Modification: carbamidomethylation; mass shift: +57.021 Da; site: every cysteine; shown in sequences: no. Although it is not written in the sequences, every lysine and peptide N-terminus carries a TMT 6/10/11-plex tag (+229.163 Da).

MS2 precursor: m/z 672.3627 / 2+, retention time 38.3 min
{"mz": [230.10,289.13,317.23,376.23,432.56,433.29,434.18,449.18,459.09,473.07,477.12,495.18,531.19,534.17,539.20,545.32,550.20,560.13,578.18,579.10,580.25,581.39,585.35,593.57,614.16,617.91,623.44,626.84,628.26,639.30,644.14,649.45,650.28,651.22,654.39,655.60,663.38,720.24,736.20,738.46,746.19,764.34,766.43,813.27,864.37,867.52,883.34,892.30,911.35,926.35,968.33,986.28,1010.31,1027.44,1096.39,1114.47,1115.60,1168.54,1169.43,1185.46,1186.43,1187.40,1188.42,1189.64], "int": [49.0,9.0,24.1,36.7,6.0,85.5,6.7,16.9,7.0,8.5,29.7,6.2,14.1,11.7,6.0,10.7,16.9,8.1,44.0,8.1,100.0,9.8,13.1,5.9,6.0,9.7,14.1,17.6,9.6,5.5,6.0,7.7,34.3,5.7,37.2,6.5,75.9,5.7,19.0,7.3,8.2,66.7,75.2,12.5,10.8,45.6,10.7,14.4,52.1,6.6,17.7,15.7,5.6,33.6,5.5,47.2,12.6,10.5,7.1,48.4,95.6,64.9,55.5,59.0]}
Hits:
1. SCTWFGK | 0.99
Elemental formula: C56[13C]8H96N12[15N]2O15S
Cleavages seen: 6 of 6
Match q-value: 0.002
Specificity: one end was not made by the enzyme
Peak identities: a1 289.13, b1 317.23, y1 376.23, y2 433.29, a2 449.18, b2-H2O 459.09, b2 477.12, a3 550.20, b3-H2O 560.13, b3 578.18, b3 M+1 579.10, y3 580.25, y3 M+1 581.39, precursor-H2O++ 663.38, b4-H2O 746.19, b4 764.34, y4 766.43, y5 867.52, a5 883.34, b5 911.35, b6 968.33, y6 1027.44

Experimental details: The sample comes from Homo sapiens. Conditions of this sample: material: cells (streptavidin-enriched proximity-labeled proteins); genotype: doxycycline-inducible AT1R-APEX overexpression; extract: biotin-streptavidin enrichment; method: TMT multiplexed labeling, Orbitrap. Cleaved with trypsin. Fragmentation method: CID. Fragments were measured at unit resolution, so match them within 0.5 m/z.